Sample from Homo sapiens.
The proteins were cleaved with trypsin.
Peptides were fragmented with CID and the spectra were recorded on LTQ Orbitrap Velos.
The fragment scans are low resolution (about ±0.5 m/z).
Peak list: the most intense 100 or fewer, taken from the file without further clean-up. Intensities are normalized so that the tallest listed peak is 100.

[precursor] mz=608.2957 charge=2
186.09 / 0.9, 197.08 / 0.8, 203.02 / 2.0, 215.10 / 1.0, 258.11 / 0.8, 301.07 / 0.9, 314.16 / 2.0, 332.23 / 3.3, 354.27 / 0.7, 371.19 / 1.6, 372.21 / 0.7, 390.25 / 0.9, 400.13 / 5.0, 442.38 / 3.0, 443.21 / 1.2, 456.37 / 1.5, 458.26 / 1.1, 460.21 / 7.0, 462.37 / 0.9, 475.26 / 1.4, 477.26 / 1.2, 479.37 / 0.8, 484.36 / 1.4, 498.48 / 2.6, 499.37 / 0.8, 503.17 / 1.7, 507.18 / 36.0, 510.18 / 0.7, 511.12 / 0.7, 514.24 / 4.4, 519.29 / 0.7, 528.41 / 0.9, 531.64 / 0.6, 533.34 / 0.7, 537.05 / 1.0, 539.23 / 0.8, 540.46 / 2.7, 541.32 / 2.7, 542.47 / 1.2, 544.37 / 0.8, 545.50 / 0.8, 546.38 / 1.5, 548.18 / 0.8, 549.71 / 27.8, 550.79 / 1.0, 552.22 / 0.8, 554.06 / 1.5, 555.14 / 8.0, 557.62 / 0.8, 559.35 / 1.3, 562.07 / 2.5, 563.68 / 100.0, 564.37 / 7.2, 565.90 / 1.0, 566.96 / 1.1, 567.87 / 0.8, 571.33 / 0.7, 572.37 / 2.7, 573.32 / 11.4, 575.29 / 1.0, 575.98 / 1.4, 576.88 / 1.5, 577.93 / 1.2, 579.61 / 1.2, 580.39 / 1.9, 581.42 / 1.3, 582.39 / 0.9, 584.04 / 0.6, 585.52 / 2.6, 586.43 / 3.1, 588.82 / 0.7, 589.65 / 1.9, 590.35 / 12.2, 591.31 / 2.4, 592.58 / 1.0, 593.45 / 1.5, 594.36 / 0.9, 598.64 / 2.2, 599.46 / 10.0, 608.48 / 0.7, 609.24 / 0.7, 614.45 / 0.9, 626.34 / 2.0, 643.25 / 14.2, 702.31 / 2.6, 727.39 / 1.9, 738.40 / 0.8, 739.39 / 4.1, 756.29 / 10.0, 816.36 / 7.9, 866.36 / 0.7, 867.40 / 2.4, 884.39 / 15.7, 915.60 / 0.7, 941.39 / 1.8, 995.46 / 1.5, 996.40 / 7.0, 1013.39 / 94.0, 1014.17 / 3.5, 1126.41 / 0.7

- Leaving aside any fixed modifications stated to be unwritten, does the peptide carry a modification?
  None to report.

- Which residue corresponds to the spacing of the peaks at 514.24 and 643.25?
  The difference is 129.01, which corresponds to glutamate (E), residue mass 129.04.

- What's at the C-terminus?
  A = alanine.

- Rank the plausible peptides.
  1. NADVNELQEIA (prob. 99%)

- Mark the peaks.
  1013.39 b9+, 884.39 b8+, 643.25 b6+, 573.32 y5+, 599.46 precursor-H2O++, 756.29 b7+, 816.36 y7+, 996.40 b9-NH3+, 460.21 y4+, 400.13 b4+, 514.24 b5+, 739.39 b7-NH3+, 332.23 y3+, 702.31 y6+, 867.40 b8-NH3+, 626.34 b6-NH3+

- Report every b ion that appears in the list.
  b4, b5, b6, b7, b8 and b9.